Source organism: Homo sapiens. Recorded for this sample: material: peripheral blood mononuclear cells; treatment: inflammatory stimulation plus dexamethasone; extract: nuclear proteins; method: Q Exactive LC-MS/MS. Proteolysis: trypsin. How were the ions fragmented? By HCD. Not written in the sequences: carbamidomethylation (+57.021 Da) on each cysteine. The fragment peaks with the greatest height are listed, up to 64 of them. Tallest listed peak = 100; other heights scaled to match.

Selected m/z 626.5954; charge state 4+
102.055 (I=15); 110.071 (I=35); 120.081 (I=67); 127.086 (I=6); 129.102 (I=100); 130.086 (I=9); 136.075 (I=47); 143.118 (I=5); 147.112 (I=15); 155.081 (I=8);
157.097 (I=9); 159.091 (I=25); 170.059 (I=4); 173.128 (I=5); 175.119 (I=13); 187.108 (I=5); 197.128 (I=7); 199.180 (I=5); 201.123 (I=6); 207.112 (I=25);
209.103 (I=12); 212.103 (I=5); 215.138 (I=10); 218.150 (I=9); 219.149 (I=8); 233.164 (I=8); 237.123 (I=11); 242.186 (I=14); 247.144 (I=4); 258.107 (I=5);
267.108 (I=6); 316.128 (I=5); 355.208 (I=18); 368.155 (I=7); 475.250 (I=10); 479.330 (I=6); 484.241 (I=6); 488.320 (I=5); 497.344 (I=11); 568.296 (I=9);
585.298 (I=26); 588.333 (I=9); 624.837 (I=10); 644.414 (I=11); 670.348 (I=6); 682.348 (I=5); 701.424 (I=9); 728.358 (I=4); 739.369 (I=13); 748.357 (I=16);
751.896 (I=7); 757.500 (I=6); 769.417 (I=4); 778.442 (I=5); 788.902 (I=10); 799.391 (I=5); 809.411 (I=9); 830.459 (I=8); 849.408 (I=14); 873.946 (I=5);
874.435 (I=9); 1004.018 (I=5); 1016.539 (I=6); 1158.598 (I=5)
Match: GVLKVFLEN[Deamidated]VIRDAVTYTEHAK
Reliability: 0.99
Mods: deamidation on N9; Chemical formula: C114H183N29O34; Calculated mass: 2502.3482 Da; Intensity explained: 64%; Bond coverage: 13 of 21; Protein's organism: Homo sapiens; Neutral mass: 2502.352 Da
Ion assignments: y1 = 147.112, y2 = 218.150, y3 = 355.208, y5 = 585.298, y6 = 748.357, y7 = 849.408, y13^2 = 751.896, y14^2 = 809.411, y15^2 = 873.946, y17^2 = 1004.018, b2 = 157.097, b5 = 497.344, b6 = 644.414, b7 = 757.500, b14^2 = 778.442, y1-NH3 = 130.086, y2-NH3 = 201.123, b5-H2O = 479.330, a2 = 129.102, a3 = 242.186, int HA = 209.103, int VF-CO = 219.149, int VF = 247.144, int EH = 267.108, int TEH = 368.155, int LKVF = 488.320, immonium E = 102.055, immonium H = 110.071, immonium F = 120.081, immonium Y = 136.075